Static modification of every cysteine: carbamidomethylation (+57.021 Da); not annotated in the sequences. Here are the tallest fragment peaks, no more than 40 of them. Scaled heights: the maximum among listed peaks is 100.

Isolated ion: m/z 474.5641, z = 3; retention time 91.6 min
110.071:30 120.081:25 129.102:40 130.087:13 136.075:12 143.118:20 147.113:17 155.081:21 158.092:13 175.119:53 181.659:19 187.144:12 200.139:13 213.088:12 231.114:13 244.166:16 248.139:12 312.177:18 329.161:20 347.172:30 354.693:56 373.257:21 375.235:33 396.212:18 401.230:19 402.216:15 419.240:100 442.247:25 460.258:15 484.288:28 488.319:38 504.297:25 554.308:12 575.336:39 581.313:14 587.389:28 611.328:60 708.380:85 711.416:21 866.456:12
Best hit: GLTEDEAMAMVVR
ID confidence: high, 90%
Competing matches: nothing close
Modifications: none
Formula: C58H100N16O21S2
Bonds covered: 4 of 12
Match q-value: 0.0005
From protein: Iron-sulfur cluster assembly SufBD family protein Rv1461 (Rv1461, P9WFP7)
Species: Mycobacterium tuberculosis
Explained peaks: 143.118 -> a2; 158.092 -> y1-NH3; 175.119 -> y1; 244.166 -> a3; 373.257 -> y3; 504.297 -> y4; 575.336 -> y5
Further peaks fit a co-eluting peptide: QFAIPGTPGLEHR (3+), giving 312.177 -> y2; 347.172 -> b3; 460.258 -> b4; 554.308 -> y4; 611.328 -> y5; 708.380 -> y6

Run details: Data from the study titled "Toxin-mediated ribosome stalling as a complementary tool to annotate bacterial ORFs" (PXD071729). The sample under study is from Mycobacterium tuberculosis H37Rv. Enzyme: trypsin. The experiment used Orbitrap Eclipse as its mass spectrometer.